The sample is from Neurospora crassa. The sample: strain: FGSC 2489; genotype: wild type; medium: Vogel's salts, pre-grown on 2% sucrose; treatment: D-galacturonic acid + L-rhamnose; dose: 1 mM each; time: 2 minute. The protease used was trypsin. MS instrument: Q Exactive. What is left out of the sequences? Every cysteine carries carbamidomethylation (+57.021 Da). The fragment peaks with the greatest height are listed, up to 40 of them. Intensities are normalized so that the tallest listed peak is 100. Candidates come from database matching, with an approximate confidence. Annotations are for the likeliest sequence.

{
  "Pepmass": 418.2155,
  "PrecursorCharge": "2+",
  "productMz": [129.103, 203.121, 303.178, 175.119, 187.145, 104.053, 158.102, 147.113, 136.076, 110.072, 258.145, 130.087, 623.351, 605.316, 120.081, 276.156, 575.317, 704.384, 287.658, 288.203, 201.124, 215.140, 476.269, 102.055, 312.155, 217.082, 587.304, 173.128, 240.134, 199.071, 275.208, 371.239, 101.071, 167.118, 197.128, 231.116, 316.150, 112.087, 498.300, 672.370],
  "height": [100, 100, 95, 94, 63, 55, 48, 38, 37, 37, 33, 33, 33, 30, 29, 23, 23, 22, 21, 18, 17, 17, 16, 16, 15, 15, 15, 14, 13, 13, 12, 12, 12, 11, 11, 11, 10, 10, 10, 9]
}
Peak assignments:
| m/z | ion |
|---|---|
| 102.055 | immonium E |
| 104.053 | immonium M |
| 129.103 | y1-18 |
| 130.087 | y1-17 |
| 147.113 | y1 |
| 203.121 | a2 |
| 231.116 | b2 |
| 258.145 | y2-18 |
| 276.156 | y2 |
| 316.150 | int. VES |
| 476.269 | y4 |
| 587.304 | y5-18 |
| 605.316 | y5 |
| 704.384 | y6 |
Ranked matches:
1) MVESLEK (prob. 99%)
PTMs: none; Formula: C35H62N8O13S; Error: +0.9 ppm; Bonds covered: 5 of 6; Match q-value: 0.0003; From protein: Glycogen debranching enzyme (NCU00743, Q7SED5); Organism: Neurospora crassa